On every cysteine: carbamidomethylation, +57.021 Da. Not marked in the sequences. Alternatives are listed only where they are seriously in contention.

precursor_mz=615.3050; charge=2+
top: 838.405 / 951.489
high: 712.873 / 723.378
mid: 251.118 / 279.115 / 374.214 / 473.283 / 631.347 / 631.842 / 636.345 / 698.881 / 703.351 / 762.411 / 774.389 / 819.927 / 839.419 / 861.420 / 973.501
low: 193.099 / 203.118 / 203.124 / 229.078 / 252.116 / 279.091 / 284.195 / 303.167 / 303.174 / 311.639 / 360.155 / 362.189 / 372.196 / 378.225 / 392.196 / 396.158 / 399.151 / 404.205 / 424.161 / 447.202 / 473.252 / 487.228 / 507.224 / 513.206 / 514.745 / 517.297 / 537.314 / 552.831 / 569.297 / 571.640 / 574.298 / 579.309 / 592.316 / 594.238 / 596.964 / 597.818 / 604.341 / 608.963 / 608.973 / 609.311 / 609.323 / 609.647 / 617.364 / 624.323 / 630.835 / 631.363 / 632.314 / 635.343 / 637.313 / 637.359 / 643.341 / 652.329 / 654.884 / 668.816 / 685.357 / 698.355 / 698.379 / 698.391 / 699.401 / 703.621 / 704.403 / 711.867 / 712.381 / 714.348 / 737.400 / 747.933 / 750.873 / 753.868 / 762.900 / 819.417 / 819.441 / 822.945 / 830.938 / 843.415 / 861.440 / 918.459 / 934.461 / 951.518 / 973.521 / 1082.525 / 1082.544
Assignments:
y3+ +GAR 303.17
y4+ +A 374.21
y5+ +V 473.28
y6+ +Y 636.35
y7+ +S 723.38
y7++ 362.19
y8+ +D 838.41
y9+ +L 951.49
y10+ +M 1082.53
b2+ +FM 279.12
b3+ +L 392.20
b4+ +D 507.22
y9-NH3+ 934.46
a2+ 251.12
MLD internal 360.16
Best candidate: FMLDSYVAGAR
Reliability: firm
PTMs: none
Bond coverage: 8 of 10
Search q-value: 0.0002
Protein: GTP-binding protein (NEF87_003621, A0ABY6HUZ5)
Protein positions: 77-87
Observed mass: 1228.595 Da

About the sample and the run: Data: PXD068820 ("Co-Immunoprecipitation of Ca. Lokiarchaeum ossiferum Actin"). Derived from Candidatus Lokiarchaeum ossiferum. Mild formaldehyde crosslinking, detergent lysis, anti-Lokiactin or IgG magnetic-bead IP; on-bead LysC/trypsin digestion, C18 StageTips; nanoLC (Aurora C18, 60 min gradient) on timsTOF HT in DDA-PASEF mode; FragPipe label-free quantification. Proteolytic enzyme: trypsin. Acquisition was done on timsTOF HT.